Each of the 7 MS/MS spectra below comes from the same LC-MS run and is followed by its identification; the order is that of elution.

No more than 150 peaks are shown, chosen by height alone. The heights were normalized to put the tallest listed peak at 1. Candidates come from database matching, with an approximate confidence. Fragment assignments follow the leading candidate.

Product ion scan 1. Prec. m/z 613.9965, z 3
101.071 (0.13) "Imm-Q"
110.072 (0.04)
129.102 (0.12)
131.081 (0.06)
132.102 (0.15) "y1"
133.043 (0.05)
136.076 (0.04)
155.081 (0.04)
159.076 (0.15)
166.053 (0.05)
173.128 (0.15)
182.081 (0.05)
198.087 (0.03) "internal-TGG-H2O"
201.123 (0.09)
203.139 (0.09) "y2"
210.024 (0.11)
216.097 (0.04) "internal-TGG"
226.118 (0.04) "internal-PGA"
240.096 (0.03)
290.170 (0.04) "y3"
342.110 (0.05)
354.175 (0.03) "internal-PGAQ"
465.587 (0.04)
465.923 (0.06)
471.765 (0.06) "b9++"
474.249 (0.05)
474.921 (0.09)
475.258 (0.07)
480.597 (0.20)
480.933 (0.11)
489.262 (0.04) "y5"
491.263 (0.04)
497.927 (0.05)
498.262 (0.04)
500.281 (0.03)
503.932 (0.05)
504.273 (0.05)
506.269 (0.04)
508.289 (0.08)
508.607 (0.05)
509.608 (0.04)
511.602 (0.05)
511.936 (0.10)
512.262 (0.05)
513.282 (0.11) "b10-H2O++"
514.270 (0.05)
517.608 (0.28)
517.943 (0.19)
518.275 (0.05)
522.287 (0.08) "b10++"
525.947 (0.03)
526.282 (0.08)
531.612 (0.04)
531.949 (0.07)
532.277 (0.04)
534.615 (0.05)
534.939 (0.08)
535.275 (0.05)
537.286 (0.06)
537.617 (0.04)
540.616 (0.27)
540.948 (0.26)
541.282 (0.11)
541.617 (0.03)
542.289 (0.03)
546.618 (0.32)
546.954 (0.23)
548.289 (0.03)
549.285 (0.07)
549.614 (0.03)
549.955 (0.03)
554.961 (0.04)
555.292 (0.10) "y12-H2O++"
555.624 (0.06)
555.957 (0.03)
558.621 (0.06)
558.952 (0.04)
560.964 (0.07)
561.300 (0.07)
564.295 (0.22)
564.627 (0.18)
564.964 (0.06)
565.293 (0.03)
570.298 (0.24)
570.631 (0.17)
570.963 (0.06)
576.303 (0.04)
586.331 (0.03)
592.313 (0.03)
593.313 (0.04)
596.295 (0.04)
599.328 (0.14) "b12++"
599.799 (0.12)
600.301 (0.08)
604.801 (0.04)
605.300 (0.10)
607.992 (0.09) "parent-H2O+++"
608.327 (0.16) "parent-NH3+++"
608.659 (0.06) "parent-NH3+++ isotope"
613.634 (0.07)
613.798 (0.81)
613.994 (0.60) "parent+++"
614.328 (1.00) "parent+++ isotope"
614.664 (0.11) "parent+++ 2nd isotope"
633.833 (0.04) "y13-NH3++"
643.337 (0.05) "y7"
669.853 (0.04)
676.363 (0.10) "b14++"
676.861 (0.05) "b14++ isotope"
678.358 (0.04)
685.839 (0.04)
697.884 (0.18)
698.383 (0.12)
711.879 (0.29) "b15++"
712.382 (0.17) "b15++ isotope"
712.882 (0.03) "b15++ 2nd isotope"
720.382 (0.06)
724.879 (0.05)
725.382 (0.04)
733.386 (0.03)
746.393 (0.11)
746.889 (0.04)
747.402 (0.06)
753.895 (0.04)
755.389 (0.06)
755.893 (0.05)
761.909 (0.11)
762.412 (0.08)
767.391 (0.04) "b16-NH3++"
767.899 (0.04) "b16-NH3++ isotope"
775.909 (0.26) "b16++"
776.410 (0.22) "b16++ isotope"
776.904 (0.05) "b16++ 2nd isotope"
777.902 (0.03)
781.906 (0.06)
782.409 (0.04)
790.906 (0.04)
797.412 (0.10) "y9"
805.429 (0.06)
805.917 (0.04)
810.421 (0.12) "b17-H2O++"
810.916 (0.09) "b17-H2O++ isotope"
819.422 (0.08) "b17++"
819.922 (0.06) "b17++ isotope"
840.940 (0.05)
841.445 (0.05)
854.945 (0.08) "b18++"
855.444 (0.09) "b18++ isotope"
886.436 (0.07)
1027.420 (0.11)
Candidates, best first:
1. RATGGNRTKTPGPGAQSAL [0.90]

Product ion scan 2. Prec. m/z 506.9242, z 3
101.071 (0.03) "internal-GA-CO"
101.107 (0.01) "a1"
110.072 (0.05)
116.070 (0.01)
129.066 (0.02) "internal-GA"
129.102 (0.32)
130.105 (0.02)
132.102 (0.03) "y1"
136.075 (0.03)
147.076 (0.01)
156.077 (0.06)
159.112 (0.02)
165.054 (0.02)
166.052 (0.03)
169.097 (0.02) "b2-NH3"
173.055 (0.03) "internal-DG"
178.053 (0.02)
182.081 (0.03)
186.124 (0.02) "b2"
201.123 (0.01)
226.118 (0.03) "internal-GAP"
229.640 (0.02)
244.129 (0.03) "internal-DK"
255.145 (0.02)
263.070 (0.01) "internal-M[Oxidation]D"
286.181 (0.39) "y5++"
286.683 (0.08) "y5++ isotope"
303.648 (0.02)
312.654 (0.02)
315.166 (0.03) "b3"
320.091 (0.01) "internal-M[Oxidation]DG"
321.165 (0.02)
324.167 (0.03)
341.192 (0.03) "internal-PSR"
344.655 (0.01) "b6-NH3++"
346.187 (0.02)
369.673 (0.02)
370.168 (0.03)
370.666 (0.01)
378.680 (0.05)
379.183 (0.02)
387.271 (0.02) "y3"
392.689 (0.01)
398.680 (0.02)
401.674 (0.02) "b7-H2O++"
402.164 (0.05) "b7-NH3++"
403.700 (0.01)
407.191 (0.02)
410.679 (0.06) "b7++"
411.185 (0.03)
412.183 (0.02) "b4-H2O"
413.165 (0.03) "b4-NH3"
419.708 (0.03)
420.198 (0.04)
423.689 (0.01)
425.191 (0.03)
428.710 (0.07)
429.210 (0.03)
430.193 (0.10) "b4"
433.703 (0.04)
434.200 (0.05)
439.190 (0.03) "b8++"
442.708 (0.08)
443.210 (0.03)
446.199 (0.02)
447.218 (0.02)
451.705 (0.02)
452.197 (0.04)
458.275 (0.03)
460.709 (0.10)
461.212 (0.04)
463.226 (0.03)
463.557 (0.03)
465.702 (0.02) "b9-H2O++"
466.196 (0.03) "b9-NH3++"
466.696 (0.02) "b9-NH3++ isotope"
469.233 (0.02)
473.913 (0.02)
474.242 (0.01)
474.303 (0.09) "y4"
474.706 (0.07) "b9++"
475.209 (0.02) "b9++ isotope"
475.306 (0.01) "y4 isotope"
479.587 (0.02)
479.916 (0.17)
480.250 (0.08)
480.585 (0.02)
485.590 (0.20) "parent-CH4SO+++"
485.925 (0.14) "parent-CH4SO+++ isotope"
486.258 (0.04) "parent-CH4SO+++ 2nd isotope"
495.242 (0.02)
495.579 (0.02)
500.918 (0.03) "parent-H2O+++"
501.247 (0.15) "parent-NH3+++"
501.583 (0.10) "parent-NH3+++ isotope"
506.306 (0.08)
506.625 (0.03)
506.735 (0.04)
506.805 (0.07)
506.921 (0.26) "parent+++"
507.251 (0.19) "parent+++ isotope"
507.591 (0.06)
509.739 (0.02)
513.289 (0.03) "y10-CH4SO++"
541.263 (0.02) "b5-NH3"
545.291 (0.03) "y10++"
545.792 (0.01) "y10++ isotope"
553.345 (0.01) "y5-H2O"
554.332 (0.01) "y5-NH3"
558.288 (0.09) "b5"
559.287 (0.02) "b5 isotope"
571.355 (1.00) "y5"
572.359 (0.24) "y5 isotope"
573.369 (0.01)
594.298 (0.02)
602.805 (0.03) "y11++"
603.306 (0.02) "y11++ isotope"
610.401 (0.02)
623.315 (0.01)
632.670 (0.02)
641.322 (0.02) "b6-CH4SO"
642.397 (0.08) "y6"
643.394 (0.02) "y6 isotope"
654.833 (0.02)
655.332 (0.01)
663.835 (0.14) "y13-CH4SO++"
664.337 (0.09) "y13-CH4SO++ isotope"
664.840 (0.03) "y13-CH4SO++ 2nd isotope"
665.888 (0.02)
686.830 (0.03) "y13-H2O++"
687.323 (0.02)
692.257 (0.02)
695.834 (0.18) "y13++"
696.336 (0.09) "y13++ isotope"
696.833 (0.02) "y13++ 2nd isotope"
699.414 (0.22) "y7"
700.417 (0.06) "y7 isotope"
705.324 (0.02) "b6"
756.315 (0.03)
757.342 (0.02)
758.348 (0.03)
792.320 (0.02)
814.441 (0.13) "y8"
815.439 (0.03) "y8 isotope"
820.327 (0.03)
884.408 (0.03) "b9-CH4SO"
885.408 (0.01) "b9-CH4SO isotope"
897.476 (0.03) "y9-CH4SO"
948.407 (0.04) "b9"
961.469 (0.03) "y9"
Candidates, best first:
1. KGEDKM[Oxidation]DGAPSRVL [0.99]

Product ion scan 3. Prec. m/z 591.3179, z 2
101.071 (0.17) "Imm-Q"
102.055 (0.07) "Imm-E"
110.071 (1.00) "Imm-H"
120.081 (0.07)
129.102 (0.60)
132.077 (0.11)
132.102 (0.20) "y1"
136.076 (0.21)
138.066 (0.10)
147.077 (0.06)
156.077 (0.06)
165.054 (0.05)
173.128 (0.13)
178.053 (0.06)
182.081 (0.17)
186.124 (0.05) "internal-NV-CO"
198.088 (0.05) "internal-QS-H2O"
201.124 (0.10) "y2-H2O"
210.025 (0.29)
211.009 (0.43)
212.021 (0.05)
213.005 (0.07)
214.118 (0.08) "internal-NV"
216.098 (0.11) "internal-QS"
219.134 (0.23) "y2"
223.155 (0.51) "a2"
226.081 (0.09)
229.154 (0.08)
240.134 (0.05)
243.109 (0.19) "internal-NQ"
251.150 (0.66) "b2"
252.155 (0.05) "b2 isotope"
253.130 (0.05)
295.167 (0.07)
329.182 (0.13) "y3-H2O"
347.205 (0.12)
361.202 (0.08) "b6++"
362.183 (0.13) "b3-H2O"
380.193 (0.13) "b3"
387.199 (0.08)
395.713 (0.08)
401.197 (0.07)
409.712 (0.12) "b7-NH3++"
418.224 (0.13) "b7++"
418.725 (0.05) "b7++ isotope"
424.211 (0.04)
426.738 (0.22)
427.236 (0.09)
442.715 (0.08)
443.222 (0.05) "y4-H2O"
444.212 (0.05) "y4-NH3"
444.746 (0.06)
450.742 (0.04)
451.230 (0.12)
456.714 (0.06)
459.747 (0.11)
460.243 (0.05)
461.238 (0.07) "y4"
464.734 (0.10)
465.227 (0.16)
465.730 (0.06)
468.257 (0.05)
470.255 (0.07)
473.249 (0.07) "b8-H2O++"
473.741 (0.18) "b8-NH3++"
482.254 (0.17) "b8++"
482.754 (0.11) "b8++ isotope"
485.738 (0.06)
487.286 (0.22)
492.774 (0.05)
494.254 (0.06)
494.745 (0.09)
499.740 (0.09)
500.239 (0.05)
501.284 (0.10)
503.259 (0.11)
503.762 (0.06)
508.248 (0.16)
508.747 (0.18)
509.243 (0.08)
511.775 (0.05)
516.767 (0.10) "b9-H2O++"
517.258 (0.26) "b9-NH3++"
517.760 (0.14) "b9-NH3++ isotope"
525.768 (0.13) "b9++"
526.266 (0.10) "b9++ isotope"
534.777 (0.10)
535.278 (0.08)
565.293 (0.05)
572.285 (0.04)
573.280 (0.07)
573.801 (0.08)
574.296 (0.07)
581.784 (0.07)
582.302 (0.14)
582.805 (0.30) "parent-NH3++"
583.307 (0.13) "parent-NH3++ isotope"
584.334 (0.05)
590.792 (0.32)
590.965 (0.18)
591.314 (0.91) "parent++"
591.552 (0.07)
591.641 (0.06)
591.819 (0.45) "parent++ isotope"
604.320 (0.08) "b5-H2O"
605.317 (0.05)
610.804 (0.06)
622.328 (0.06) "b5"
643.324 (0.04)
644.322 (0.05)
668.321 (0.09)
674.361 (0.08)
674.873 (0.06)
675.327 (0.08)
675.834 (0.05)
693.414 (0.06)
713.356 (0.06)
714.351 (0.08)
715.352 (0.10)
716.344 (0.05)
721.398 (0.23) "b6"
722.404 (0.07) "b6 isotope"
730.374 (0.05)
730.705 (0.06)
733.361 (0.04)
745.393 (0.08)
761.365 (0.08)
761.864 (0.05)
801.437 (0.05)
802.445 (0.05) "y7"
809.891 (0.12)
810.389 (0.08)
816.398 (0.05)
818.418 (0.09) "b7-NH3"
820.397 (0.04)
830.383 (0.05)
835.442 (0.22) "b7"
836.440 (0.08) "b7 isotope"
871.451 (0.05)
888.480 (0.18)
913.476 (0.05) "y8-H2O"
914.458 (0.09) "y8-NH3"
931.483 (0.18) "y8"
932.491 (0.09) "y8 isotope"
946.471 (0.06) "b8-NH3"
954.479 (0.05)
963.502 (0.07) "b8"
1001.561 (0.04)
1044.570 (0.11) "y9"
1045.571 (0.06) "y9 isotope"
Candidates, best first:
1. HLEKNVNQSL [0.99]

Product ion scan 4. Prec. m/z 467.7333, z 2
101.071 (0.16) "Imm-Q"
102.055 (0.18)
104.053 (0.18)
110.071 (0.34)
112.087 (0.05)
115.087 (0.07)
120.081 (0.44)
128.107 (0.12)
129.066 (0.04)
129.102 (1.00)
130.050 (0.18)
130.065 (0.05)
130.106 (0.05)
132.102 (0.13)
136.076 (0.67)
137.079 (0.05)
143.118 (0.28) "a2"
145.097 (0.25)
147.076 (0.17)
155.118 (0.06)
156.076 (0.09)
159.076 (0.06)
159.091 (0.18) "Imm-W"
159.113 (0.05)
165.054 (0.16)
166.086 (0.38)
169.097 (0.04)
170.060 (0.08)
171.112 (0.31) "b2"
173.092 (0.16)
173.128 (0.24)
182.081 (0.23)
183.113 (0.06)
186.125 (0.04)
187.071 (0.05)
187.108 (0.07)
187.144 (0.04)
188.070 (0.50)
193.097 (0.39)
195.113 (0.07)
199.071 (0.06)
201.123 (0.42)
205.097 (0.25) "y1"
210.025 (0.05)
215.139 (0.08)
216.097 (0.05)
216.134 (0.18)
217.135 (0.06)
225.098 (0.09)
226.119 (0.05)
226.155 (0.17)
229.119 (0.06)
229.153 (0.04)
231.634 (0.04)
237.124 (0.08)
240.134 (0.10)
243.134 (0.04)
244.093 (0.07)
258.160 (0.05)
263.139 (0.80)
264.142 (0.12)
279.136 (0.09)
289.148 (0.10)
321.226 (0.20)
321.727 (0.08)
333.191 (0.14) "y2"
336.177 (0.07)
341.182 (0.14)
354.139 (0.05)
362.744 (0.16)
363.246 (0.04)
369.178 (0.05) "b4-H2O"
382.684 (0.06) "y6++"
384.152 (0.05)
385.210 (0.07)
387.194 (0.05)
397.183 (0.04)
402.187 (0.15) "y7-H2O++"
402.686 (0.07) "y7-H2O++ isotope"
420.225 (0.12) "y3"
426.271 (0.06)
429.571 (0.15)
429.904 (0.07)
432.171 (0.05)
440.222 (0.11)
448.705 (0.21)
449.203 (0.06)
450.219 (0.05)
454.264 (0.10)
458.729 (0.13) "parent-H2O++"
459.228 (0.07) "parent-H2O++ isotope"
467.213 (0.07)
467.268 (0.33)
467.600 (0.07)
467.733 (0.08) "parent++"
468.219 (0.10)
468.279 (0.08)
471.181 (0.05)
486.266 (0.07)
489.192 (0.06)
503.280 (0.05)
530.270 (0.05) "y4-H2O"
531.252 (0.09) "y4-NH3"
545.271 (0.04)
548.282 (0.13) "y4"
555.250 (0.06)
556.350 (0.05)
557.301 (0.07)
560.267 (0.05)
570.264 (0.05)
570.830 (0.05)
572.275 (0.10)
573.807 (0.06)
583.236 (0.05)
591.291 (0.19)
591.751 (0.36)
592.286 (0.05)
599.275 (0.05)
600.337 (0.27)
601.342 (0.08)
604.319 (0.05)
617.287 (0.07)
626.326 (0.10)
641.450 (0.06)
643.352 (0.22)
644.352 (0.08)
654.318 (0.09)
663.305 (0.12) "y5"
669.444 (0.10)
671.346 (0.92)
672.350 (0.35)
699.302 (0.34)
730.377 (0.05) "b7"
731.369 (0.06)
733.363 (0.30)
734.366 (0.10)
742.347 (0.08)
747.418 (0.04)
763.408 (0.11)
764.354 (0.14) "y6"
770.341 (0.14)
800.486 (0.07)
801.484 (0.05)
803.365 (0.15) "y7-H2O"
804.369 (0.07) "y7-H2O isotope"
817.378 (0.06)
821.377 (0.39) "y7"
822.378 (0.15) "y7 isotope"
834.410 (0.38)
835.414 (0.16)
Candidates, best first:
1. LGTDQSKW [0.90]

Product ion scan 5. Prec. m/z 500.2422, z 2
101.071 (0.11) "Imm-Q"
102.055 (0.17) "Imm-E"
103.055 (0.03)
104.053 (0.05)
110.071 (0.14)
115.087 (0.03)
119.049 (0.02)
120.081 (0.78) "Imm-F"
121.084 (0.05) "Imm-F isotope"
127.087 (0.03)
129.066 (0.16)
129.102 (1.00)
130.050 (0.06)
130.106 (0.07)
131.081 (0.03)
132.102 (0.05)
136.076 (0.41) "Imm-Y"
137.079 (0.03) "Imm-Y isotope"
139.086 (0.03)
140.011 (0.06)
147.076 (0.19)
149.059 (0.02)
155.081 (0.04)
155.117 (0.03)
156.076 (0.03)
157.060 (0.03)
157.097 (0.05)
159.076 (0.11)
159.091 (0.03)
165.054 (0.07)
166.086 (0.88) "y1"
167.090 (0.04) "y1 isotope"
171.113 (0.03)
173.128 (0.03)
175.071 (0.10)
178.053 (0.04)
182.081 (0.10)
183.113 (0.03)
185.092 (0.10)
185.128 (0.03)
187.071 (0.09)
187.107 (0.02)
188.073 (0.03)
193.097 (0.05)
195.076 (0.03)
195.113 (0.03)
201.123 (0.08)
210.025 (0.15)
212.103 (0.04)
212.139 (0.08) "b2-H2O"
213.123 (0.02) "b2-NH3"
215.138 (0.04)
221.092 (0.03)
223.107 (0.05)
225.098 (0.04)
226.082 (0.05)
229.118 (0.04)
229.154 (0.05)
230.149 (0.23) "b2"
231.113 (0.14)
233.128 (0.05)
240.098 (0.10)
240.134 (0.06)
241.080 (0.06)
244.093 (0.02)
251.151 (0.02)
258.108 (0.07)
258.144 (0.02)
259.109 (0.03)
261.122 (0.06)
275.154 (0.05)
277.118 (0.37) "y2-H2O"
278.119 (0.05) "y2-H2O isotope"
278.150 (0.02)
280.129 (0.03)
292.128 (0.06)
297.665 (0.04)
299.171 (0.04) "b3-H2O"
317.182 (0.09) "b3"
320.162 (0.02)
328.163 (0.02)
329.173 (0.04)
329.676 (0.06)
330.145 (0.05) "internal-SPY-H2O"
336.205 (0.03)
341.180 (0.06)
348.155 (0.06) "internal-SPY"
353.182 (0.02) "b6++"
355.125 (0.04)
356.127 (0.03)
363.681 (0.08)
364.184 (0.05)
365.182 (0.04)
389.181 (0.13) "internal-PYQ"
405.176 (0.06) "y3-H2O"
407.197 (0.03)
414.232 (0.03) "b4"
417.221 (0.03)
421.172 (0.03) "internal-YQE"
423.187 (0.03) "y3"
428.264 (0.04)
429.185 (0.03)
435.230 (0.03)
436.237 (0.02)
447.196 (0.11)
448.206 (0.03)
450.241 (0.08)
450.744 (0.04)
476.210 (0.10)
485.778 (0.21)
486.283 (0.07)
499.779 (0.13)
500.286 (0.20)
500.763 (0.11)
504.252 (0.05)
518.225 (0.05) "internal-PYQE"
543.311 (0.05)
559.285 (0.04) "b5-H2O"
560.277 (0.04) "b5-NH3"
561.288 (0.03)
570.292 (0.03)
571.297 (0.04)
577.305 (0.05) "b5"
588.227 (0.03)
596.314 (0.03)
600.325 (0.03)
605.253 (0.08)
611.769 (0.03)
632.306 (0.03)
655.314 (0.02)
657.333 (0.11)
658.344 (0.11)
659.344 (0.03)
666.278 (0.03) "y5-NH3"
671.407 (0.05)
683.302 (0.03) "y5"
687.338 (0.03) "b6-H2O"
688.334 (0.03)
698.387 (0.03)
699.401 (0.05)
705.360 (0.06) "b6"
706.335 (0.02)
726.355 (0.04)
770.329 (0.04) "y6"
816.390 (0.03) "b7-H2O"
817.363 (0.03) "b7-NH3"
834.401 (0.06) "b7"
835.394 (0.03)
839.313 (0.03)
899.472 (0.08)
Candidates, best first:
1. TKSPYQEF [0.99]

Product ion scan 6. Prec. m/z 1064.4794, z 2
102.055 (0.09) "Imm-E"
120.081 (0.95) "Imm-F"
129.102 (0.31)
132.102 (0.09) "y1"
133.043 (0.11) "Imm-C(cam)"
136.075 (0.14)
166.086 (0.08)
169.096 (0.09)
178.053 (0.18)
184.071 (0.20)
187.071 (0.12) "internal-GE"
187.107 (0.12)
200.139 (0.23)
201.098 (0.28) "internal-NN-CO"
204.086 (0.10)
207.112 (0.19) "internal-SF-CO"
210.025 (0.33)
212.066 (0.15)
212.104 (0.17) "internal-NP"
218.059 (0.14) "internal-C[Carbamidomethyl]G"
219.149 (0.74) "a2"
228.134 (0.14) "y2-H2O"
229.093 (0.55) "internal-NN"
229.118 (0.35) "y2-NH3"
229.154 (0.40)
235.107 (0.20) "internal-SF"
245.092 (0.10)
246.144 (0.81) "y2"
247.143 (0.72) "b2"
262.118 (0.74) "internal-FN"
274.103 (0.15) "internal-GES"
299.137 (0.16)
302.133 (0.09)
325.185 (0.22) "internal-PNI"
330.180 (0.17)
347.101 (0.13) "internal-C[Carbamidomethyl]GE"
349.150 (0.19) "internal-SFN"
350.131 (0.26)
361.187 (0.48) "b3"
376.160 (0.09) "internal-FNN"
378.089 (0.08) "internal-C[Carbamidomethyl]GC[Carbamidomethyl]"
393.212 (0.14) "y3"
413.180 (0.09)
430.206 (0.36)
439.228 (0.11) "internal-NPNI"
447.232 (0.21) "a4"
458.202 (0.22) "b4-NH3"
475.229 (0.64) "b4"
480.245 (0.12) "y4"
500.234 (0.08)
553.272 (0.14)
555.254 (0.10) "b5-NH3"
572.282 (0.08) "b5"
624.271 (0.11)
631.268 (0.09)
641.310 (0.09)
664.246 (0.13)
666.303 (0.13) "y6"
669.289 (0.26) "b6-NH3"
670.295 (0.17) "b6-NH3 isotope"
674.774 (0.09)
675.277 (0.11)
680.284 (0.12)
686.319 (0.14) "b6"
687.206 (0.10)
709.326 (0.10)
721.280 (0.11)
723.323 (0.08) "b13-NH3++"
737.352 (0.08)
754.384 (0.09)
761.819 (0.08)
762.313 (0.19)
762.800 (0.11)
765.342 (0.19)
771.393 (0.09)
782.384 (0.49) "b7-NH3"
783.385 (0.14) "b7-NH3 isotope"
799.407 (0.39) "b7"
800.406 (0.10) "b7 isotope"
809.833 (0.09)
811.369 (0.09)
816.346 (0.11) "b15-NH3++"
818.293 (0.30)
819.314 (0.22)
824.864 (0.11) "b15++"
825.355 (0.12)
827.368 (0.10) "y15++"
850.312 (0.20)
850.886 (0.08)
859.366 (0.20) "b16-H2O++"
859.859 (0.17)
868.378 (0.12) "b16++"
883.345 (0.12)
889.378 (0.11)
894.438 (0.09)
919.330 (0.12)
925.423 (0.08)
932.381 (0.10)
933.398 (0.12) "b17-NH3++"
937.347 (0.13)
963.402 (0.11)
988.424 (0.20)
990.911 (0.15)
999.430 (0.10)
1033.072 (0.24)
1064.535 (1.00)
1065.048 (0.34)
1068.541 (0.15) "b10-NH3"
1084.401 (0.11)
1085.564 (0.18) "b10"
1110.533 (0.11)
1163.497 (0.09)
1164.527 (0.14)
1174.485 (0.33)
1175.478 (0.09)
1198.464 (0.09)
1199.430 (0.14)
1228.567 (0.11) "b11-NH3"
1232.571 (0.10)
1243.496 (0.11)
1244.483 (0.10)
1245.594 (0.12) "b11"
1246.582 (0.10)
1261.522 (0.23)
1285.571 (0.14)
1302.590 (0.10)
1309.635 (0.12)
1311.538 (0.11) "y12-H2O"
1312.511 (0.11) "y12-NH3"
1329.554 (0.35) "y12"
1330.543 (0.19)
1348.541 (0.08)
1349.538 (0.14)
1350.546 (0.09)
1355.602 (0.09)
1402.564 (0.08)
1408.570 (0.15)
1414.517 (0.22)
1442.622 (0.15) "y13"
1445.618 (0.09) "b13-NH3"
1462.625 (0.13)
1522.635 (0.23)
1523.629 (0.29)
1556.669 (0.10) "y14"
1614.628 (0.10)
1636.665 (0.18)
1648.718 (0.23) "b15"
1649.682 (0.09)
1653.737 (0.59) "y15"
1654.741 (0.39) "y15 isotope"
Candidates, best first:
1. VFNNPNIKGTC[Carbamidomethyl]GC[Carbamidomethyl]GESFNI [0.99]

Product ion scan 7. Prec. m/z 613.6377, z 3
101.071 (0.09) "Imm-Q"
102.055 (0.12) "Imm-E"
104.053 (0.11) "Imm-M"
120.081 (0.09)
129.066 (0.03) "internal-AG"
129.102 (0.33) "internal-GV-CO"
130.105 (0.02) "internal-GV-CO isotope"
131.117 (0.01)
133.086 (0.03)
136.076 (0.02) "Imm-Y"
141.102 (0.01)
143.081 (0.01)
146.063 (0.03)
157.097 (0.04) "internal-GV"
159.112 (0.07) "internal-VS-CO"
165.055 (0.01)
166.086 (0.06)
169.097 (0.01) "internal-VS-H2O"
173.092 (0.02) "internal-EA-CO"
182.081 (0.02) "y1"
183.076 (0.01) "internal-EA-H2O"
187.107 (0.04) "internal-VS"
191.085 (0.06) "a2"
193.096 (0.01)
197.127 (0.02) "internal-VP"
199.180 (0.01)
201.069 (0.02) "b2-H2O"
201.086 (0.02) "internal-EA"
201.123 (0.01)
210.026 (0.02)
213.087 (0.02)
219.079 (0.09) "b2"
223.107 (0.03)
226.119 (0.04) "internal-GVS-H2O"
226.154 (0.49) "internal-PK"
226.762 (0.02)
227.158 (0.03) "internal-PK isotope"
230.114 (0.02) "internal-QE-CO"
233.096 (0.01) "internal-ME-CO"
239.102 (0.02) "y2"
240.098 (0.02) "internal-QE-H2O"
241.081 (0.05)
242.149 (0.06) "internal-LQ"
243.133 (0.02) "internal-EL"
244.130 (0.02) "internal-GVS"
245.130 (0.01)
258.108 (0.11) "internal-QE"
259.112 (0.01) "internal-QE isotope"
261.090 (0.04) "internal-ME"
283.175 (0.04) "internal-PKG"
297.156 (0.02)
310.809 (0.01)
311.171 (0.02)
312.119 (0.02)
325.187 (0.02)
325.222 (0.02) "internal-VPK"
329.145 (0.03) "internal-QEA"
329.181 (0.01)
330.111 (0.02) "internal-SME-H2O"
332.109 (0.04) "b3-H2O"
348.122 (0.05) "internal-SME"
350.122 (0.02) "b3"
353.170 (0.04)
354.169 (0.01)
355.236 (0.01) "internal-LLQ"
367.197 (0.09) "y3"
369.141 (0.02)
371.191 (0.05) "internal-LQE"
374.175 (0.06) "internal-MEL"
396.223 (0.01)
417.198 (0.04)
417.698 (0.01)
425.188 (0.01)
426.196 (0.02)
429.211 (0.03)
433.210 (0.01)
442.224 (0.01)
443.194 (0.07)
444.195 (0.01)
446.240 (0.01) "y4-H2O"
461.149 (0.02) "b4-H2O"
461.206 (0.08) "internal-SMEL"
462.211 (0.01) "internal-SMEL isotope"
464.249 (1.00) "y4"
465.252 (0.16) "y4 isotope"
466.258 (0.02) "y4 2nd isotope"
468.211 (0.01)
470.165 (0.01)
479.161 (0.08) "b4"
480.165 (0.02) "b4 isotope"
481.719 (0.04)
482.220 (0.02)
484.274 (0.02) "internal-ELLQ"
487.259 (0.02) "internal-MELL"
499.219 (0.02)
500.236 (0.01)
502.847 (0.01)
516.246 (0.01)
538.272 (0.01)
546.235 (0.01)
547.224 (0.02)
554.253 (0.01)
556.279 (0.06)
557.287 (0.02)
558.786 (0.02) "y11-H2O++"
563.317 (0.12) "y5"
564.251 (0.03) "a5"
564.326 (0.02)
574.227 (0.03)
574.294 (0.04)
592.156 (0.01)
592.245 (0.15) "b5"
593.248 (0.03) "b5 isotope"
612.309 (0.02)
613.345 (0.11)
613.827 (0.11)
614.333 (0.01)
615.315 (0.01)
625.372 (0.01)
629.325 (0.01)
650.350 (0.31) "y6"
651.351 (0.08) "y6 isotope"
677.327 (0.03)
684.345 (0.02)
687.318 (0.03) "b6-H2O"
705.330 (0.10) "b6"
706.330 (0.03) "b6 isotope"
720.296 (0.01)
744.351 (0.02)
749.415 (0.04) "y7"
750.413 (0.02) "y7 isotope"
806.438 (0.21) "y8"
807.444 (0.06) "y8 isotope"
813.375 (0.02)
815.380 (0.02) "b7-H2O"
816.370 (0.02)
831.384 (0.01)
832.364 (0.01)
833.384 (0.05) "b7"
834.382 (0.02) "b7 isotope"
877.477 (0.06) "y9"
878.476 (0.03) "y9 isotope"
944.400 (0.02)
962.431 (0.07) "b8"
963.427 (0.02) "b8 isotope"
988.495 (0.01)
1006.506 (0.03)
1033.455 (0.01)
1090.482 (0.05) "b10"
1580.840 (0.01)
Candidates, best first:
1. MSMELLQEAGVSVPKGY [0.99]

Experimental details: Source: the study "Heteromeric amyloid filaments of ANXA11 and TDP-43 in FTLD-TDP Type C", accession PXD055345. Sample: Homo sapiens. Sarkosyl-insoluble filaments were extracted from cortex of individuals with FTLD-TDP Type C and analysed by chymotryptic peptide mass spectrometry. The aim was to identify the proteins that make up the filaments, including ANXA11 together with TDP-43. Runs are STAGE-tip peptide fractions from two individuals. The sample: material: prefrontal cortex, sarkosyl-insoluble filament extract; clinical group: FTLD-TDP type C; extract: sarkosyl-insoluble, chymotrypsin digest; fraction: 1. Digest: chymotrypsin. Measured on Q Exactive Plus (HCD).